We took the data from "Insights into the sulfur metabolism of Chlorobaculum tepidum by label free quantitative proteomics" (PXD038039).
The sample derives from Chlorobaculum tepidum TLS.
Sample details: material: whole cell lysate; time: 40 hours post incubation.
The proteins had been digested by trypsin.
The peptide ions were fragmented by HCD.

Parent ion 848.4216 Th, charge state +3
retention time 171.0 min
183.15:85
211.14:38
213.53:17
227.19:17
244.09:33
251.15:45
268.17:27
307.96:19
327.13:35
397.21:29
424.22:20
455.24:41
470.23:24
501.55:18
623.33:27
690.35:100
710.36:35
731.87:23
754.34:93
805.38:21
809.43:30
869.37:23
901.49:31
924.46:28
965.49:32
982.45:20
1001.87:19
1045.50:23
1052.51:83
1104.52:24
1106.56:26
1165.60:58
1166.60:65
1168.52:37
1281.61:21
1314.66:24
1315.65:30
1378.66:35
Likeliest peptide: HLGFPASVDQLPIGEIDPM(ox)FSEK, probability 99%
PTMs: oxidation on M19; Molecular formula: C115H175N27O36S; Monoisotopic mass: 2542.2414 Da; Intensity explained: 79%; Backbone bonds with an ion: 13 of 22; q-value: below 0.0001; Protein match: Ribosomal RNA small subunit methyltransferase G (rsmG, Q8KAK0); Location: 188-210; Taxon: Chlorobaculum tepidum; Measured neutral mass: 2542.243 Da; Order not shown by the fragments: H1-L2, G3-F4, P5-A6, G14-E15, P18-K23
Annotated peaks:
ion	m/z
y6-CH4SO	690.35
y6	754.34
int LP-CO	183.15
b10	1052.51
b11 isotope	1166.60
b11	1165.60
b2	251.15
b4	455.24
int LP	211.14
y10	1168.52
b7	710.36
y12	1378.66
int DQ	244.09
y12-CH4SO isotope	1315.65
b8	809.43
int PIGE	397.21
b9	924.46
b6	623.33
int PIG	268.17
y12-CH4SO	1314.66
int PASVD	470.23
y10-CH4SO	1104.52
y7	869.37
y7-CH4SO	805.38
y11	1281.61
y8	982.45